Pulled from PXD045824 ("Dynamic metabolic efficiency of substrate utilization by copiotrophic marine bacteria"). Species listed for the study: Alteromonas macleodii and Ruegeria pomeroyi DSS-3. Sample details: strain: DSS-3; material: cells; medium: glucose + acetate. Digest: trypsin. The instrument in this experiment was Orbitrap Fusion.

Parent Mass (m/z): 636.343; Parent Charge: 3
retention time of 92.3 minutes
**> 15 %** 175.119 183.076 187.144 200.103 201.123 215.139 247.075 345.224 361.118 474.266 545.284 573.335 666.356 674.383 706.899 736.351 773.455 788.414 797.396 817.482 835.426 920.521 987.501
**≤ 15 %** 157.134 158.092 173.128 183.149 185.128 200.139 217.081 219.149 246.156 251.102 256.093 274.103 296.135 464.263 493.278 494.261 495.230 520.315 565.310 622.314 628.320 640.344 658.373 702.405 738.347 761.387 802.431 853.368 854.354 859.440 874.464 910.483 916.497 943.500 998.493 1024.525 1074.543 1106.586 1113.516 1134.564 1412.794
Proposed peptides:
#1 AQASHPPLGQFVTVEGLR (prob. 99%)
Mods: none; Elemental formula: C85H135N25O25; Calculated mass: 1906.0061 Da; Bonds covered: 11 of 17; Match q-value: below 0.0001; Taxon: Ruegeria pomeroyi
Matched peaks: 158.092 [y1-NH3]; 173.128 [internal VT-CO]; 175.119 [y1]; 183.076 [b2-NH3]; 200.103 [b2]; 201.123 [internal VT]; 296.135 [internal ASH]; 345.224 [y3]; 474.266 [y4]; 493.278 [internal PPLGQ]; 495.230 [b5]; 573.335 [y5]; 640.344 [internal PPLGQF]; 658.373 [y12++]; 674.383 [y6]; 706.899 [y13++]; 773.455 [y7]; 859.440 [b9]; 920.521 [y8]; 987.501 [b10]; 1134.564 [b11]; 1412.794 [y13]